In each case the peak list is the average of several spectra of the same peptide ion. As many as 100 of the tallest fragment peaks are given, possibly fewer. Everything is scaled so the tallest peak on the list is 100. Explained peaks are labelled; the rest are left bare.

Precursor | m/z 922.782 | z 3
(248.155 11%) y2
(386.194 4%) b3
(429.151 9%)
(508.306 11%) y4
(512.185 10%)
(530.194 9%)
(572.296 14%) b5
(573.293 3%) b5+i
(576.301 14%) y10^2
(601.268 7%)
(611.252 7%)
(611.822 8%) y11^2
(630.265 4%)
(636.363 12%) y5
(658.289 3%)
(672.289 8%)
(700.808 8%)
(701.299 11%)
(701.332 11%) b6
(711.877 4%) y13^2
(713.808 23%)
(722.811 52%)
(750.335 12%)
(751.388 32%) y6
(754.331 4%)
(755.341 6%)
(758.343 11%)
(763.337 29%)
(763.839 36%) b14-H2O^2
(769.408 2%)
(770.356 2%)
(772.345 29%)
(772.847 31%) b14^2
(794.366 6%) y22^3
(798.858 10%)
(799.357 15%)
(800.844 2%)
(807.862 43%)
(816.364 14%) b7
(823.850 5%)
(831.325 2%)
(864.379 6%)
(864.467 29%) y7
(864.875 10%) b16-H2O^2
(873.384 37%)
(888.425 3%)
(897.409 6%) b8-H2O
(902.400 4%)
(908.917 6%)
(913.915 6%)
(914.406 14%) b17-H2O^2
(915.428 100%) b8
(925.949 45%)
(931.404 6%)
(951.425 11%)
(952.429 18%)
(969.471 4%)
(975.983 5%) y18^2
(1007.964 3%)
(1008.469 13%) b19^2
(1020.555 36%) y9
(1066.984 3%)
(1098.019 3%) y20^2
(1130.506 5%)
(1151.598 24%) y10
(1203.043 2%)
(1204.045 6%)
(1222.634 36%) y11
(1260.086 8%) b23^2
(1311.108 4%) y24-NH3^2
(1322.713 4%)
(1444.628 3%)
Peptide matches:
1) KQESVEDVPC[Carbamidomethyl]GN[Deamidated]TVAMVGLDQFITK: 99%
PTMs: carbamidomethylation on C10 and deamidation on N12
Formula: C118H192N30O42S2
Theoretical neutral mass: 2765.3252 Da
Bond coverage: 14 of 24
Order not fixed by the main ion series: K1-E3, S4-V5, P9-N12, T13-V14, V17-G18, F22-I23, T24-K25

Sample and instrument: The sample was taken from Zea mays. These are CID spectra.